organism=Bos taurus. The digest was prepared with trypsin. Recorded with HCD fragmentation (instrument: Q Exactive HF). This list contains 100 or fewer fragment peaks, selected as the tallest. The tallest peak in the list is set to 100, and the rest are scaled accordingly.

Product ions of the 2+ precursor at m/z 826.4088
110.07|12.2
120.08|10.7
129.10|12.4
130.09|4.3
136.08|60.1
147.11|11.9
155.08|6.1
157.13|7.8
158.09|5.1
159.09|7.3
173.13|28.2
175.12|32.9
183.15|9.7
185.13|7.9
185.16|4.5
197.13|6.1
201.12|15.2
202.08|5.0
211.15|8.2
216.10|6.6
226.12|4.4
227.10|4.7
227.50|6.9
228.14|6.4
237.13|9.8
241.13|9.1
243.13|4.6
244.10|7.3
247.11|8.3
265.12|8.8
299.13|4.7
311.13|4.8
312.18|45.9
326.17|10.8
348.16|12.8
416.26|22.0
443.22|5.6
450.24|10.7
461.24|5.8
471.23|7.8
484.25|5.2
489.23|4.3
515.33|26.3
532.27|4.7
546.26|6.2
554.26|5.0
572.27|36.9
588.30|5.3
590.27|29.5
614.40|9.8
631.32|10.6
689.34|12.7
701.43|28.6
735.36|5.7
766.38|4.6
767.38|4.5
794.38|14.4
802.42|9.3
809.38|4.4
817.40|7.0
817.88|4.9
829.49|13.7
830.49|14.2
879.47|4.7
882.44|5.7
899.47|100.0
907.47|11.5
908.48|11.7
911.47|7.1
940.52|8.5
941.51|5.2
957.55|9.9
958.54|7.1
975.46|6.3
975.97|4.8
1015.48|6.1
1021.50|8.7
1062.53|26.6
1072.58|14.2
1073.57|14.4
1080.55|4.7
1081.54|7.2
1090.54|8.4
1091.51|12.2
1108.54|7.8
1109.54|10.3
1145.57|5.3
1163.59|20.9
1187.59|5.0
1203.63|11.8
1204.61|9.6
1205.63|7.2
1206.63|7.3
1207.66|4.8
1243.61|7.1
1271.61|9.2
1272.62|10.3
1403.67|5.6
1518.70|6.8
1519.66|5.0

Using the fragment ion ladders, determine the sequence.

The precursor's neutral mass is 1650.803 Da, given m/z 826.4088 and charge 2+.

y-ion ladder, read starting at the C-terminus, from H2O plus a proton (19.018):
y1 175.12: +156.10 = R
y2 312.18: +137.06 = H
y 689.34: +377.16 = a gap that this step does not resolve
y 802.42: +113.08 = L/I
y 899.47: +97.05 = P
y 1163.59: +264.12 = a gap, perhaps T + Y
What remains between the final y ion and the whole peptide (MH+)? 488.22 = a gap that this step does not resolve

The b ions, taken from the N-terminus, build up from a proton (1.007):
b 326.17: +325.16 = a gap that this step does not resolve
b 489.23: +163.06 = Y
b 590.27: +101.04 = T
b 1062.53: +472.26 = a gap that this step does not resolve

Joining the ladders at b 590.27 and y 899.47: 163.08 = Y
Joining the ladders at b 1062.53 and y 689.34: 99.05 = V
Joining the ladders at b 1062.53 and y 312.18: 278.11 = a gap, perhaps D + Y, or F + M

Reading, N- to C-terminus: [gap 325.16]YTYPLV[gap 278.11]HR (unresolved stretches are given as masses). Leu and Ile weigh the same, so both are written L.

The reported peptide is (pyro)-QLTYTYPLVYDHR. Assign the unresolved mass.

(pyro)-QLT accounts for the 325.16 gap (calc. 325.164).
YD accounts for the 278.11 gap (calc. 278.090).
The peptide's calculated mass is 1650.804 Da.

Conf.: high, 99%
Marked peaks: 110.07 H immonium, 136.08 Y immonium, 158.09 y1-NH3, 175.12 y1, 197.13 a2, 312.18 y2, 326.17 b3, 450.24 y7++, 461.24 a4, 471.23 b4-H2O, 489.23 b4, 572.27 b5-H2O, 588.30 PLVYD internal, 590.27 b5, 689.34 y5, 802.42 y6, 817.40 p-H2O++, 817.88 p-NH3++, 882.44 y7-NH3, 899.47 y7, 1062.53 b9, 1145.57 y9-H2O, 1163.59 y9